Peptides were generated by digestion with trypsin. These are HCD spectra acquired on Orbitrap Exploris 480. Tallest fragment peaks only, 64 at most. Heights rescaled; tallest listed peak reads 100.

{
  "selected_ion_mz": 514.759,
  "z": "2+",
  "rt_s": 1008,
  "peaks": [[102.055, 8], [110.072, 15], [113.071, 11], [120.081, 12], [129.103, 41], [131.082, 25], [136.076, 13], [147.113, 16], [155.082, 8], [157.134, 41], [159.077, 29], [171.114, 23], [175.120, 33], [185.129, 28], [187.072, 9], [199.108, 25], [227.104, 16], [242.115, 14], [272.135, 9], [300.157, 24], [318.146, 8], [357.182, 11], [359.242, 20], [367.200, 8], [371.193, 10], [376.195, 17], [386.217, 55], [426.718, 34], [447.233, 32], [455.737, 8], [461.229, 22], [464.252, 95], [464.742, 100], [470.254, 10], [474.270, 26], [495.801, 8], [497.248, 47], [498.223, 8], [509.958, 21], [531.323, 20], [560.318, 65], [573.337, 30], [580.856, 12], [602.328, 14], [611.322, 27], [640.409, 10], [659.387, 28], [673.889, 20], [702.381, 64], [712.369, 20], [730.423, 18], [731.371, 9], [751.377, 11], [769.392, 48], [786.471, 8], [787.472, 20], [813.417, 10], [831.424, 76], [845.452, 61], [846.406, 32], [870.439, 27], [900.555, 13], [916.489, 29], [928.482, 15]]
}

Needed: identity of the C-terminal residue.
Lysine (K).

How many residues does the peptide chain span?
Number of residues: 10.

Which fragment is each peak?
120.081	imm(F)
129.103	y1-H2O
131.082	a2
136.076	imm(Y)
147.113	y1
159.077	b2
242.115	b3-H2O
318.146	int(PGY)
367.200	y3
376.195	y7-H2O^2
426.718	y8-H2O^2
464.252	y4
611.322	y5
712.369	y6
751.377	y7-H2O
769.392	y7
870.439	y8

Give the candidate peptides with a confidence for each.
{"ASTGTFPGYK": "very high"}

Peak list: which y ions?
y1, y3, y4, y5, y6, y7 and y8.

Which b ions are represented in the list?
b2.

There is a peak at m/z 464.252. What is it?
You are looking at y4 at m/z 464.252, which corresponds to the last 4 residues (PGYK), charge 1+.